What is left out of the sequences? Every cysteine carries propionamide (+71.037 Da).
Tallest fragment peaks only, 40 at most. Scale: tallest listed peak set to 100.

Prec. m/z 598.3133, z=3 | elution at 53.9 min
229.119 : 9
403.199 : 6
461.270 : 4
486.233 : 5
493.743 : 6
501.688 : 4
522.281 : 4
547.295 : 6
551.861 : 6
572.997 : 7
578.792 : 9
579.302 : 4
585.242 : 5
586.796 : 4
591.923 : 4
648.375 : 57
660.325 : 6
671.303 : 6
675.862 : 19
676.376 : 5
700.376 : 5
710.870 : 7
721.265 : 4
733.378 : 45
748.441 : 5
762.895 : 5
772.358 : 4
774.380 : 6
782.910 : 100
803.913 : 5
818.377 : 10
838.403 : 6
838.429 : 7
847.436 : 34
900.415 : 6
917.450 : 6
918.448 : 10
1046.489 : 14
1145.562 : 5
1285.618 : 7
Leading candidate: VEVN[Deamidated]DRQGFVPAAYVK (fairly confident)
Mods: deamidation on N4
Calculated monoisotopic mass: 1791.9155 Da
Precursor mass error: +1.4 ppm
Species: Homo sapiens
Measured neutral mass: 1791.918 Da
Residues whose order the peaks leave open: D5-F9, P11-Y14, V15-K16
Assigned peaks:
m/z 648.375: y6+
m/z 675.862: y12++
m/z 733.378: y13++
m/z 782.910: y14++
m/z 522.281: y14+++
m/z 847.436: y15++
m/z 229.119: b2+
m/z 1046.489: b9+
m/z 1145.562: b10+
m/z 774.380: b14++
m/z 838.429: y15-H2O++
m/z 403.199: internal PAAY
m/z 486.233: internal VN[Deamidated]DR

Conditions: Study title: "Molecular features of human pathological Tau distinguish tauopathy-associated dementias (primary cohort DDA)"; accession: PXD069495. Sample from Homo sapiens. Recorded for this sample: material: cerebral cortex; clinical group: Alzheimer disease; extract: sarkosyl-insoluble fraction. The proteins were cleaved with trypsin. The mass spectrometer used for acquisition was timsTOF Pro.